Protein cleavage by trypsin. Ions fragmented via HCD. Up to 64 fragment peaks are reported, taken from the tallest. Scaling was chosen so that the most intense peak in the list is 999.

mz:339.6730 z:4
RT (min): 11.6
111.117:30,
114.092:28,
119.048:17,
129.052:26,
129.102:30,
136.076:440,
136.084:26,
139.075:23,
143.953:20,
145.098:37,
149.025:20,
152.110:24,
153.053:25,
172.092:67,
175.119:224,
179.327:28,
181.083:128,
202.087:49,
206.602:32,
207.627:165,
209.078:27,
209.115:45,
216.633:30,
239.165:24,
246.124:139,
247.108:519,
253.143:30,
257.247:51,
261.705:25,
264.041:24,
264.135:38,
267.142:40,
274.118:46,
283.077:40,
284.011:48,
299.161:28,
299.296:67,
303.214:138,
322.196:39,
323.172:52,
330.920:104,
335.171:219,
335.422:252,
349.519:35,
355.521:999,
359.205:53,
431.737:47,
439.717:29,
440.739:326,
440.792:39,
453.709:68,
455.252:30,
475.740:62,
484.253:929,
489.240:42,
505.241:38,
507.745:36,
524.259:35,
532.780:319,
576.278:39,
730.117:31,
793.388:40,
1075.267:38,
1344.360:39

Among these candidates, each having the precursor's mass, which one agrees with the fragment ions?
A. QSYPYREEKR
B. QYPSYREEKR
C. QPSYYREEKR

Answer: B

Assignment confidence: very high
Fragment annotation: y1 = 175.119; y2 = 303.214; y2²⁺ = 152.110; y3²⁺ = 216.633; y5²⁺ = 359.205; y6²⁺ = 440.739; y7²⁺ = 484.253; y7³⁺ = 323.172; y8²⁺ = 532.780; y8³⁺ = 355.521; y3-H2O²⁺ = 207.627; y6-H2O²⁺ = 431.737; y7-NH3²⁺ = 475.740; y8-NH3²⁺ = 524.259; b2-H2O = 274.118; b7-H2O²⁺ = 453.709; a2 = 264.135; p-H2O⁴⁺ = 335.171; p-NH3⁴⁺ = 335.422; imm Y = 136.076